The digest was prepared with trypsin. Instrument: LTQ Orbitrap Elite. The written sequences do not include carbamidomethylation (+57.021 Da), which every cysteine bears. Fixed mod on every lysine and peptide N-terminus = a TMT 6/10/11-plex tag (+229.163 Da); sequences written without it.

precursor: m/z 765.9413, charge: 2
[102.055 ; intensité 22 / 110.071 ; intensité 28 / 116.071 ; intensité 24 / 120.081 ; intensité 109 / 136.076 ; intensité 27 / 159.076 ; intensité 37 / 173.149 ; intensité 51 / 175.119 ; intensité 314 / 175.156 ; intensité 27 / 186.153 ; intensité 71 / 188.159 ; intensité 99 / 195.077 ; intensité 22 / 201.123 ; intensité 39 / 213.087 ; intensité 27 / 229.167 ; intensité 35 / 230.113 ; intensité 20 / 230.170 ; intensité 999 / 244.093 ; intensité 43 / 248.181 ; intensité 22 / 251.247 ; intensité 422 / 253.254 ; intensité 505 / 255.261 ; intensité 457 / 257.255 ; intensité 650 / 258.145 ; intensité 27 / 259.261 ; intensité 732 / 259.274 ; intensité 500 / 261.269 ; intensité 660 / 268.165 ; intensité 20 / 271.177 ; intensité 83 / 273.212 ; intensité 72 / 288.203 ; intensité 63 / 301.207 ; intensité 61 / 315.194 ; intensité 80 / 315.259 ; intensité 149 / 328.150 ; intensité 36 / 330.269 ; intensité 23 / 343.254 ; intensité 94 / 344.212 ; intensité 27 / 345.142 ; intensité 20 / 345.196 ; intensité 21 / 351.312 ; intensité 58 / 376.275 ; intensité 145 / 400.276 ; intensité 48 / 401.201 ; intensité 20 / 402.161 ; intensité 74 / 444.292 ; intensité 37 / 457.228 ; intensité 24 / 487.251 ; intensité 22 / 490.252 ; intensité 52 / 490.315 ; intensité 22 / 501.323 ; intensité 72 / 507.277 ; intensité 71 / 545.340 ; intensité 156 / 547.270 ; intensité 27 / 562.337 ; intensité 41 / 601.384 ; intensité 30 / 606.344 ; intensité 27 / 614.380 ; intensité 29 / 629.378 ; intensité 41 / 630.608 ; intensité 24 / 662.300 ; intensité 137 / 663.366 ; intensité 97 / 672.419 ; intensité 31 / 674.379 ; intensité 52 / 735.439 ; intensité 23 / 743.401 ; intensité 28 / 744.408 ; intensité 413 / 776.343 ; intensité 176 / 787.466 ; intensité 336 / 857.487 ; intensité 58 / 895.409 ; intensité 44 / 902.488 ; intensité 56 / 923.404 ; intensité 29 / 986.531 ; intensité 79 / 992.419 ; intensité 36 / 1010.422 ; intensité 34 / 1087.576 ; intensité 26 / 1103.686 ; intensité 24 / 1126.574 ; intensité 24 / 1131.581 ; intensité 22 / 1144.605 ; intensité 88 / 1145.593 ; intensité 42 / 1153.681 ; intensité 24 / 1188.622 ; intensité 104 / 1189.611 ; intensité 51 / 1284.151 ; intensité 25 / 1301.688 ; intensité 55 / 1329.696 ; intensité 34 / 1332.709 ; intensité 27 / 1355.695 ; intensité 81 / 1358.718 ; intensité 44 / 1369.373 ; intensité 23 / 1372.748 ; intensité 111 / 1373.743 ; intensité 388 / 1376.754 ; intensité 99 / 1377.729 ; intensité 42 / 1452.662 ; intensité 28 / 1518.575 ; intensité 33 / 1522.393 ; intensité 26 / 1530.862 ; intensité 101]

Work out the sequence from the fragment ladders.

The precursor is at m/z 765.9413, its charge is 2+, and its neutral mass is 1529.868 Da.

y ladder, starting at 19.018 for water plus a proton, read from the C-terminus:
y1 175.119: +156.101 = R
y2 288.203: +113.084 = L/I
y(n) 444.292: +156.089 = a gap (could be R, or G + V, in either order)
y(n) 545.340: +101.048 = T
y(n) 674.379: +129.039 = E
y(n) 787.466: +113.087 = L/I
y(n) 902.488: +115.022 = D
y(n) 1188.622: +286.134 = residues left unassigned
Delta mass, final y ion to intact peptide (MH+): 342.25 = L/I with the terminal +229.16

Series: b; read from: N-terminus; start: a proton (1.007):
b1 343.254: +342.247 = L/I with the terminal +229.16
b2 400.276: +57.022 = G
b3 501.323: +101.047 = T
b4 629.378: +128.055 = Q
b5 744.408: +115.030 = D
b6 857.487: +113.079 = L/I
b7 986.531: +129.044 = E
b8 1087.576: +101.045 = T
b9 1144.605: +57.029 = G
MH+ - H2O - last b ion: 368.26 = residues left unassigned

From b 1144.605, y 288.203 and the neutral mass: 99.07 = V

Match = LGTQDIETGVIR, mass (calc.) = 1529.862 Da. Note that the steps do not separate L from I.

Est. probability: 99%
Peaks accounted for:
mz,ion
102.055,immonium E
175.119,y1
230.170,intact tag
258.145,int TGV
271.177,y2-NH3
288.203,y2
315.259,a1
343.254,b1
345.142,int TQD
400.276,b2
401.201,int IETG
402.161,int GTQD
444.292,y4
501.323,b3
545.340,y5
601.384,a4
629.378,b4
674.379,y6
744.408,b5
787.466,y7
857.487,b6
902.488,y8
986.531,b7
1087.576,b8
1144.605,b9
1188.622,y11
1530.862,p